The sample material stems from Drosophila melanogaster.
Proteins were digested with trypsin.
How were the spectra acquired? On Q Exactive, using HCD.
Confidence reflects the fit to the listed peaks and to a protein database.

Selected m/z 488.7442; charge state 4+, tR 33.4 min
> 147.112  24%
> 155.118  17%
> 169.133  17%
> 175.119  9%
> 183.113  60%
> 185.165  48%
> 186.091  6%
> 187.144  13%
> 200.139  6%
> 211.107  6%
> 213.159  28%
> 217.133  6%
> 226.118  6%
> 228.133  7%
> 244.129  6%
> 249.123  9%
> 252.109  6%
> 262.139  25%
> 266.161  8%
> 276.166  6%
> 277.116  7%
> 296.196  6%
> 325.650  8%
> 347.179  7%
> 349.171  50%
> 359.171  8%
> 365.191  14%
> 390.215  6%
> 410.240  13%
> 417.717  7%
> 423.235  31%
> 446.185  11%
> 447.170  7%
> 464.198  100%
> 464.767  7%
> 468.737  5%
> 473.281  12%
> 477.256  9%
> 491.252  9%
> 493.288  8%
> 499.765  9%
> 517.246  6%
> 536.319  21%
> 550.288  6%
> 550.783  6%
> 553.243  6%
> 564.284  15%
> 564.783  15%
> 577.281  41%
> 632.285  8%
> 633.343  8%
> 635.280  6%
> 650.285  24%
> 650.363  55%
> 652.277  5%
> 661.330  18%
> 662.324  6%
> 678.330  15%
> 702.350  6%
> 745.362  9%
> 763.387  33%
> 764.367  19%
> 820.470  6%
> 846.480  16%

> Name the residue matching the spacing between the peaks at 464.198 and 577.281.
A residue mass of 113.084, that of leucine or isoleucine (L/I), matches the observed gap of 113.083.

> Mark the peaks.
y1 +K: 147.112
y2 +D: 262.139
y3 +S: 349.171
y4 +D: 464.198
y5 +I: 577.281
y6 +T: 678.330
b2 +LN: 228.133
b3 +H: 365.191
b4 +K: 493.288
b8^2: 499.765
b9^2 +E: 564.284
y2-H2O: 244.129
y4-H2O: 446.185
y4-NH3: 447.170
b2-NH3: 211.107
b3-H2O: 347.179
b7-NH3^2: 417.717
b8-NH3^2: 491.252
a2: 200.139
int PFN: 359.171
int NHKP: 477.256
int PFNFE: 635.280
b9^2 13C: 564.783

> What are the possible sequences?
LNHKPFNFEFTIDSDK [0.99]

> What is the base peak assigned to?
m/z: 464.198 | Ion: y4 | Description: the last 4 residues (DSDK), charge 1+